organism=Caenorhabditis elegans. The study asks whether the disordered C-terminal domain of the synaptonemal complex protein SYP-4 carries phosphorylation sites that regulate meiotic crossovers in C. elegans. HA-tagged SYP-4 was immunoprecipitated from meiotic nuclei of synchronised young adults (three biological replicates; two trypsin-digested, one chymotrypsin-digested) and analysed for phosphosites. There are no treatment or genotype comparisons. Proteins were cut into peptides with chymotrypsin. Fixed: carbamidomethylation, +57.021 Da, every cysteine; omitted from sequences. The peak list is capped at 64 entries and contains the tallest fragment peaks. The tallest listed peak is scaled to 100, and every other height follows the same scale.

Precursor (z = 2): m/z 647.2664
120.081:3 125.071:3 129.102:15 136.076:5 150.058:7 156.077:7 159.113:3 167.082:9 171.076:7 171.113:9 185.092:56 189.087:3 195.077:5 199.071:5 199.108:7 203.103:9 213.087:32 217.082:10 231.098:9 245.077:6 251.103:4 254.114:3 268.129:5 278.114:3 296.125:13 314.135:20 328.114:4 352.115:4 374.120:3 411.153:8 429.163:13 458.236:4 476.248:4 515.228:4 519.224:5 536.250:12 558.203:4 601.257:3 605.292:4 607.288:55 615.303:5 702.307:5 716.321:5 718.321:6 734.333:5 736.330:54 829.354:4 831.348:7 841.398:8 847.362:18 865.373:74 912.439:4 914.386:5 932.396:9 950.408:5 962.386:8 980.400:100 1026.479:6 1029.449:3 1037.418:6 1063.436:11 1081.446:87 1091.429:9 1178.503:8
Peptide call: DPTDEEARTEM (secure)
Elemental formula: C50H80N14O24S
Mass error: -0.6 ppm
Matched intensity: 80%
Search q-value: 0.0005
Protein: Hydroxyacid-oxoacid transhydrogenase, mitochondrial (hphd-1, Q9U2M4)
Residues: 297-307
Species: Caenorhabditis elegans
Neutral mass: 1292.518 Da
Peptide ends: one end was not made by the enzyme
Residues the ladder does not order: T9-E10
Annotation: 980.400 is y8, 1081.446 is y9, 865.373 is y7, 185.092 is a2, 607.288 is y5, 736.330 is y6, 213.087 is b2, 314.135 is b3, 847.362 is y7-H2O, 429.163 is b4, 296.125 is b3-H2O, 536.250 is y4, 1063.436 is y9-H2O, 217.082 is int(TD), 171.113 is int(PT-CO), 203.103 is int(TE-CO), 231.098 is int(TE), 962.386 is y8-H2O, 411.153 is b4-H2O, 1178.503 is y10, 199.108 is int(PT), 150.058 is y1, 718.321 is y6-H2O, 245.077 is int(DE), 195.077 is b2-H2O, 199.071 is int(TD-H2O), 519.224 is y4-NH3, 914.386 is b8, 558.203 is b5, 458.236 is int(EART), 189.087 is int(TD-CO), 374.120 is int(DEE)